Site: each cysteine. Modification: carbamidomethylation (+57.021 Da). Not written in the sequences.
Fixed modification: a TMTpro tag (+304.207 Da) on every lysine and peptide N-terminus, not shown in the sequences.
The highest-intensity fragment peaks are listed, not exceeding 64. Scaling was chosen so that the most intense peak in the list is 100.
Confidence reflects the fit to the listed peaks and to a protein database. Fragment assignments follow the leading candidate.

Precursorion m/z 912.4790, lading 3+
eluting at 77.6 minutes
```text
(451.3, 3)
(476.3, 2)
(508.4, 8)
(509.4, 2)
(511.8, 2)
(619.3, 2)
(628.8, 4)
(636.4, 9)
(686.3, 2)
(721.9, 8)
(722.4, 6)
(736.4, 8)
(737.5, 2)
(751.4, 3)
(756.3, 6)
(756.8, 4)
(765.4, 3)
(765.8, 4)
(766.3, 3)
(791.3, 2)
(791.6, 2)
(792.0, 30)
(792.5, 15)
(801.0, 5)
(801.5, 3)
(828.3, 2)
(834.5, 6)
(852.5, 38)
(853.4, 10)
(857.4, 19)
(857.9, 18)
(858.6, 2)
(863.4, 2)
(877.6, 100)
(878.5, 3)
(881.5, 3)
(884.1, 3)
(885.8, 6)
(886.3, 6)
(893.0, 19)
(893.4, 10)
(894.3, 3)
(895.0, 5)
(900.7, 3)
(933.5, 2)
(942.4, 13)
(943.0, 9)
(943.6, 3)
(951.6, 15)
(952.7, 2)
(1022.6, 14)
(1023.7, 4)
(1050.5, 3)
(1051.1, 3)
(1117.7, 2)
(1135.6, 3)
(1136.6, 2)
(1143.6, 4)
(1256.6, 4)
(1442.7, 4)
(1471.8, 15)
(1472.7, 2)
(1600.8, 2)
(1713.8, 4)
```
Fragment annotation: 451.3 -> y1, 508.4 -> y2, 509.4 -> y2 M+1, 636.4 -> y3, 686.3 -> b10^2, 721.9 -> b11^2, 756.3 -> b12-H2O^2, 765.4 -> b12^2, 792.0 -> b13-H2O^2, 801.0 -> b13^2, 834.5 -> y5-H2O, 852.5 -> y5, 853.4 -> y5 M+1, 857.4 -> b14^2, 863.4 -> b6-H2O, 881.5 -> b6, 884.1 -> b15-H2O^2, 893.0 -> b15^2, 942.4 -> b16^2, 951.6 -> y6, 952.7 -> y6 M+1, 1022.6 -> y7, 1023.7 -> y7 M+1, 1050.5 -> b18^2, 1135.6 -> y8, 1136.6 -> y8 M+1, 1143.6 -> b8, 1256.6 -> b9, 1442.7 -> b11, 1600.8 -> b13, 1713.8 -> b14
What it could be:
1) TTTGTDFDLDASAIAVN[+0.9840]TQGK | 0.98
Modifications: deamidation on N17; Theoretical neutral mass: 2734.4158 Da; Precursor mass error: -0.2 ppm; Cleavages seen: 13 of 20; From protein: Tellurium resistance protein TerD (KY5_3687, A0A291QB67); Location: 33-53

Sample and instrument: The sample comes from Streptomyces formicae. Sample conditions: material: whole-cell biomass; medium: SFM agar; time: 5 days growth. Proteins were proteolysed with trypsin. Instrument: Orbitrap Eclipse; fragmentation: CID. Low-resolution MS/MS; allow 0.5 m/z on fragment masses.